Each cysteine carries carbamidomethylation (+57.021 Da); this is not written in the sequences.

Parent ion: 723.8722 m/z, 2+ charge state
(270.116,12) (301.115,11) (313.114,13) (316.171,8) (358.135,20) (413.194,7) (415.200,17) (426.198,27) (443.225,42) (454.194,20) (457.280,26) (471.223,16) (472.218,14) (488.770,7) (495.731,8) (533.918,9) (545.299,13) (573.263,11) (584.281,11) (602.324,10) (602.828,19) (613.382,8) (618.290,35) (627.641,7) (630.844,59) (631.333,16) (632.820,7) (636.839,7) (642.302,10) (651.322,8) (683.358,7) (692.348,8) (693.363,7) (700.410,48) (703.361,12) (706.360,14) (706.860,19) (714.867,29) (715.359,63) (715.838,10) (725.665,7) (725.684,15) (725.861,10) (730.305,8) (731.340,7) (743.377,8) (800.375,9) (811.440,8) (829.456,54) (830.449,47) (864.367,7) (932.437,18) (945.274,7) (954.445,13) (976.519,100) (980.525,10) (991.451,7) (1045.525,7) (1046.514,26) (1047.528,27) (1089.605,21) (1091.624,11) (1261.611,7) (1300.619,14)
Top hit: GEGNLFESRPNVK
Estimated confidence: 0.99
PTMs: none | Theoretical neutral mass: 1445.7263 Da | Error: +2.5 ppm | Share of listed intensity explained: 55% | Bond coverage: 9 of 12 | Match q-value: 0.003 | Residues the ladder does not order: G1-E2, P10-V12
Annotation: internal EGN 301.115 | b4 358.135 | a5 443.225 | b5-NH3 454.194 | y4 457.280 | b5 471.223 | y8++ 488.770 | b9++ 495.731 | y9++ 545.299 | y10++ 602.324 | y5 613.382 | b6 618.290 | y11++ 630.844 | b12-NH3++ 642.302 | y6 700.410 | precursor-H2O++ 714.867 | precursor-NH3++ 715.359 | b7-NH3 730.305 | y7-H2O 811.440 | y7 829.456 | y8 976.519 | y9 1089.605 | b12 1300.619

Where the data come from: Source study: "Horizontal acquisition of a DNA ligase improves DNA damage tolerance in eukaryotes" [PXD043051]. Derived from Adineta vaga. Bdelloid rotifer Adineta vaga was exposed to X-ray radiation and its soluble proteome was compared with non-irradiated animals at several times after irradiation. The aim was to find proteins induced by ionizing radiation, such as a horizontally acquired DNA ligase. Conditions of this sample: material: whole animal soluble protein extract. Peptides were generated by digestion with trypsin. Instrument for these spectra: timsTOF Pro.